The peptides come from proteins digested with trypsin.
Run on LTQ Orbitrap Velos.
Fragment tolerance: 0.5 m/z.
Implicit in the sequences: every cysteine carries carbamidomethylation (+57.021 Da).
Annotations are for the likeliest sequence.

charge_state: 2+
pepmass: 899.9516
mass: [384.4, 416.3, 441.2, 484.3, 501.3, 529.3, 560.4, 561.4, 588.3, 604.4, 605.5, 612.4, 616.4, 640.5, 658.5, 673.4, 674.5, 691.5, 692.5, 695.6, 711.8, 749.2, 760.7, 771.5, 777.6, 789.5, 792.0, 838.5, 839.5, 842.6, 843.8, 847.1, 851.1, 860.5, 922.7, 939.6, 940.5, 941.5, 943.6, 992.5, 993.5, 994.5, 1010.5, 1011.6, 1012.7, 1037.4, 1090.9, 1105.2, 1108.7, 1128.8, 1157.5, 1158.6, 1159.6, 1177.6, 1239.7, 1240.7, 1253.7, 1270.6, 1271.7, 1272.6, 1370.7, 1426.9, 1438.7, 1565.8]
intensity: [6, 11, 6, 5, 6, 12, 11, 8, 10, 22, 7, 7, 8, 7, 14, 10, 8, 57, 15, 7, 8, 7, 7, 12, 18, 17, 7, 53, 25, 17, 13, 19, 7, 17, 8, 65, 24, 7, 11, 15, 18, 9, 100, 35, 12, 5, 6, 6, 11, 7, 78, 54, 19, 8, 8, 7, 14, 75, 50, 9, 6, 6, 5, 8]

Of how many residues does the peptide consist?
It contains 17 residues.

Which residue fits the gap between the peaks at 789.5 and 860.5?
They sit 71.0 apart, and that matches alanine (A) (residue mass 71.0).

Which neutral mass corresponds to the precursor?
1797.889 Da, the result of (m/z minus 1.00728) times 2.

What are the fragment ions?
1010.5,y9
1157.5,y10
1270.6,y11
939.6,y8
691.5,y6
1158.6,y10 M+1
838.5,y7
1271.7,y11 M+1
1011.6,y9 M+1
839.5,y7 M+1
940.5,y8 M+1
604.4,y5
993.5,y9-NH3
842.6,b9-H2O
789.5,b8
860.5,b9
692.5,y6 M+1
992.5,y9-H2O
1253.7,y11-NH3
529.3,b6
771.5,b8-H2O
943.6,b10-H2O
1108.7,b11
673.4,y6-H2O
994.5,y9-NH3 M+1
1177.6,b12-H2O
1565.8,b15
605.5,y5 M+1
1426.9,y13
501.3,a6

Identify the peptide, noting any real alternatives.
IDGSGVLFATFSNQQSK (near certain, 99%)

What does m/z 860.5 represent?
The m/z 860.5 peak is b9, meaning the first 9 residues (IDGSGVLFA), charge 1+.

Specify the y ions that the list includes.
y5, y6, y7, y8, y9, y10, y11 and y13.